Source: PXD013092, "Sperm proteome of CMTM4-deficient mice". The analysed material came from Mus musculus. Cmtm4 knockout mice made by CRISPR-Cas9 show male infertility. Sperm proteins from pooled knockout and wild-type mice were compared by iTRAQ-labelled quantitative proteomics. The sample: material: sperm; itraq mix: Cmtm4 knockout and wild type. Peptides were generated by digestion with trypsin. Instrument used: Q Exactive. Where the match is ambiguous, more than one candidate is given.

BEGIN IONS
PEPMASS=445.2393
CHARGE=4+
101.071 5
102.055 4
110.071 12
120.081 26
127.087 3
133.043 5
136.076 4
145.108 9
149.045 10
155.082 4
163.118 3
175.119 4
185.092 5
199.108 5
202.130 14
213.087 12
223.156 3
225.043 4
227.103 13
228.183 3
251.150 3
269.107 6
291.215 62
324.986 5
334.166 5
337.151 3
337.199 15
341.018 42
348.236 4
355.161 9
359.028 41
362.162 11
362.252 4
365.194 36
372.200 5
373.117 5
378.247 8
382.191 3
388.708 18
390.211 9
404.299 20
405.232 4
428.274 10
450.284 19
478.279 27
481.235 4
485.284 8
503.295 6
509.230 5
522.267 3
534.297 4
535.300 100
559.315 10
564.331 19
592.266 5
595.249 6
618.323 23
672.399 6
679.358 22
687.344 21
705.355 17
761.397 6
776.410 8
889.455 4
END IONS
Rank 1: [iTRAQ4plex]-GYLGPEQLPDC[Carbamidomethyl]LK[iTRAQ4plex] (prob. 99%)
Mods: an iTRAQ 4-plex tag on the N-terminus, carbamidomethylation on C11 and an iTRAQ 4-plex tag on K13
Matched intensity: 57%
Observed mass: 1776.928 Da
Residues the ladder does not order: P5-E6
Assignments: imm. Q = 101.071, imm. E = 102.055, internal GP-CO = 127.087, imm. C(cam) = 133.043, imm. Y = 136.076, intact tag = 145.108, internal GP = 155.082, internal PD-CO = 185.092, internal PE-CO = 199.108, b(1) = 202.130, internal PD = 213.087, internal PE = 227.103, y(1) = 291.215, internal PEQ-H2O = 337.151, a(2) = 337.199, internal PEQ = 355.161, b(2) = 365.194, internal PDC[Carbamidomethyl] = 373.117, y(5)++ = 388.708, y(2) = 404.299, a(3) = 450.284, b(3) = 478.279, b(4) = 535.300, y(3) = 564.331, y(4) = 679.358, b(6) = 761.397, y(5) = 776.410, b(7) = 889.455